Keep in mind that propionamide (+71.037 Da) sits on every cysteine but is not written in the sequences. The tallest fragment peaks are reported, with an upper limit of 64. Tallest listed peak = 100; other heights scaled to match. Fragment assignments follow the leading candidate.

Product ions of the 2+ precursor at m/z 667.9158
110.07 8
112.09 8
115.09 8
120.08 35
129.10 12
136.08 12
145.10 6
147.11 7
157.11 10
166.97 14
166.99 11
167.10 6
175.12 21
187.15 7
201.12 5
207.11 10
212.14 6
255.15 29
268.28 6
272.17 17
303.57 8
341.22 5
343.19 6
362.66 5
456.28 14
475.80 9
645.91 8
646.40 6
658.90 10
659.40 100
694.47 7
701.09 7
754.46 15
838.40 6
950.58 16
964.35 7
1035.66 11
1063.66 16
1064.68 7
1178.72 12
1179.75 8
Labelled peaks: 659.40 parent-NH3++, 255.15 y2-NH3, 175.12 y1, 272.17 y2, 950.58 b9, 1063.66 b10, 754.46 b7, 1178.72 y11, 658.90 parent-H2O++, 157.11 y1-H2O, 475.80 b9++, 112.09 imm R-NH3, 694.47 y6, 343.19 internal-TQL, 341.22 b3
Peptide matches:
#1 RALATQLPVLPR | 99%
Modifications: none; Calculated mass: 1333.8194 Da; Explained intensity: 54%; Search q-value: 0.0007; Precursor neutral mass: 1333.817 Da

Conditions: Source organism: Bos taurus. Experimental condition: strain: German Holstein; material: kidney cortex and medulla; medium: total mixed ration, 15% crude protein. Digestion enzyme: trypsin. What were the spectra measured on? Q Exactive HF.